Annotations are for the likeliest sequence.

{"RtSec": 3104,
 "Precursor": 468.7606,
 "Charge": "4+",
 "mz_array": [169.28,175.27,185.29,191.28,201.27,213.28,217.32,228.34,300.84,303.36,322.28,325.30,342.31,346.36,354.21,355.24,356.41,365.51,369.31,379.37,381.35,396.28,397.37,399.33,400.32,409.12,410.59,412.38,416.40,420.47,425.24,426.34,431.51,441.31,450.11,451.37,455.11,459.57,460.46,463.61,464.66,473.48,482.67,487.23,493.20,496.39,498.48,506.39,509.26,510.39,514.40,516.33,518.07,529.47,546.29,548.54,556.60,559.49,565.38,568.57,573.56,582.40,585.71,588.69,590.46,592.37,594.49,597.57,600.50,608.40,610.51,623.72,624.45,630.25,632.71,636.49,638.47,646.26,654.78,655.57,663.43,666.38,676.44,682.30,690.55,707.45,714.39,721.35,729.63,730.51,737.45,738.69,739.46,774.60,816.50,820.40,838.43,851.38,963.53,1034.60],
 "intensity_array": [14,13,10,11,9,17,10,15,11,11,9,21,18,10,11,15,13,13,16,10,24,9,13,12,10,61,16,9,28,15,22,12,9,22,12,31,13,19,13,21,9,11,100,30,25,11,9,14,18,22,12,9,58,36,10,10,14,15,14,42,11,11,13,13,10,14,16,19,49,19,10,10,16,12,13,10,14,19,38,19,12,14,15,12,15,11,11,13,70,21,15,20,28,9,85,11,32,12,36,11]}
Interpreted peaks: y1 at 175.27 | y2 at 303.36 | y3 at 416.40 | y4 at 529.47 | y5 at 600.50 | y6 at 729.63 | y7 at 816.50 | y7^2 at 409.12 | y8 at 963.53 | y8^2 at 482.67 | y9 at 1034.60 | y9^2 at 518.07 | y10^2 at 568.57 | y12^2 at 690.55 | y14^2 at 774.60 | b2 at 228.34 | b3 at 325.30 | b4 at 396.28 | b6 at 608.40 | b7 at 737.45 | b8 at 838.43 | y6 M+1 at 730.51
Possible peptides: {"VKPAPDETAFSEALLKR": "confident"}
PTMs: none
Calculated monoisotopic mass: 1871.0153 Da
Precursor mass error: -1.0 ppm
Backbone bonds with an ion: 15 of 16
Species: Pogona vitticeps
Neutral mass: 1871.013 Da

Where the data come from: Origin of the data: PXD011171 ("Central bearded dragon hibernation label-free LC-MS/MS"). Sample from Pogona vitticeps. Enzymatic digestion was performed using trypsin. What were the spectra measured on? Orbitrap Fusion Lumos. The fragment scans are low resolution (about ±0.5 m/z).